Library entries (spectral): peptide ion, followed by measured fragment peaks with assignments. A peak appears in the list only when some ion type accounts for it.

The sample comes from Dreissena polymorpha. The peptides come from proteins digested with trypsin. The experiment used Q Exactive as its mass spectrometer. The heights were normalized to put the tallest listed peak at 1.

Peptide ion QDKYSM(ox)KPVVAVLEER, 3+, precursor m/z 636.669
-----
136.076 -> 0.62 (imm Y)
169.134 -> 0.51 (int. PV-CO)
175.119 -> 0.68 (y1)
197.129 -> 0.31 (int. PV)
244.093 -> 0.15 (b2)
304.161 -> 0.40 (y2)
518.224 -> 0.14 (b4-NH3)
546.291 -> 0.39 (y4)
645.357 -> 0.41 (y5)
716.395 -> 0.96 (y6)
815.464 -> 1.00 (y7)
914.537 -> 0.27 (y8)
1011.586 -> 0.92 (y9)
-----
Confidence in the match: firm

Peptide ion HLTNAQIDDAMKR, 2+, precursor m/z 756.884
-----
110.071 -> 0.55 (imm H)
175.119 -> 0.23 (y1)
223.155 -> 0.79 (a2)
251.150 -> 1.00 (b2)
352.197 -> 0.05 (b3)
505.291 -> 0.28 (y4)
537.279 -> 0.07 (b5)
581.282 -> 0.07 (y10²⁺)
620.318 -> 0.19 (y5)
735.350 -> 0.11 (y6)
747.879 -> 0.10 (precursor-H2O²⁺)
748.378 -> 0.16 (precursor-NH3²⁺)
848.425 -> 0.12 (y7)
976.486 -> 0.14 (y8)
1047.527 -> 0.13 (y9)
1161.569 -> 0.23 (y10)
1244.594 -> 0.08 (y11-H2O)
1245.601 -> 0.13 (y11-NH3)
1262.613 -> 0.73 (y11)
1375.703 -> 0.13 (y12)
-----
Confidence in the match: firm

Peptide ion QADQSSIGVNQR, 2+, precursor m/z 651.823
-----
101.071 -> 0.31 (a1)
172.108 -> 0.25 (a2)
175.119 -> 0.48 (y1)
182.093 -> 0.22 (b2-H2O)
183.076 -> 0.23 (b2-NH3)
200.103 -> 0.19 (b2)
244.092 -> 0.22 (int. DQ)
297.118 -> 0.25 (b3-H2O)
298.103 -> 0.22 (b3-NH3)
315.128 -> 0.27 (b3)
400.192 -> 0.19 (y3-NH3)
417.219 -> 0.22 (y3)
426.161 -> 0.17 (b4-NH3)
516.287 -> 0.10 (y4)
573.311 -> 1.00 (y5)
642.817 -> 0.44 (precursor-H2O²⁺)
686.399 -> 0.33 (y6)
773.424 -> 0.57 (y7)
860.459 -> 0.66 (y8)
988.519 -> 0.27 (y9)
1103.539 -> 0.54 (y10)
1174.588 -> 0.09 (y11)
-----
Confidence in the match: firm

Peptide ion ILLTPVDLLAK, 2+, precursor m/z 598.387
-----
84.081 -> 0.11 (imm K-NH3)
86.097 -> 1.00 (imm L/I)
129.102 -> 0.18 (y1-H2O)
130.086 -> 0.05 (y1-NH3)
147.113 -> 0.06 (y1)
169.134 -> 0.04 (int. PV-CO)
187.144 -> 0.08 (int. LT-CO)
197.129 -> 0.08 (int. PV)
199.181 -> 0.50 (a2)
215.139 -> 0.21 (int. LT)
227.175 -> 0.41 (b2)
229.119 -> 0.04 (int. DL)
312.155 -> 0.11 (int. PVD)
331.234 -> 0.06 (y3)
378.237 -> 0.11 (y7²⁺)
425.240 -> 0.11 (int. PVDL)
444.321 -> 0.06 (y4)
538.325 -> 0.08 (int. PVDLL)
559.346 -> 0.05 (y5)
609.362 -> 0.05 (int. PVDLLA)
755.466 -> 0.26 (y7)
856.517 -> 0.11 (y8)
969.601 -> 0.15 (y9)
-----
Confidence in the match: firm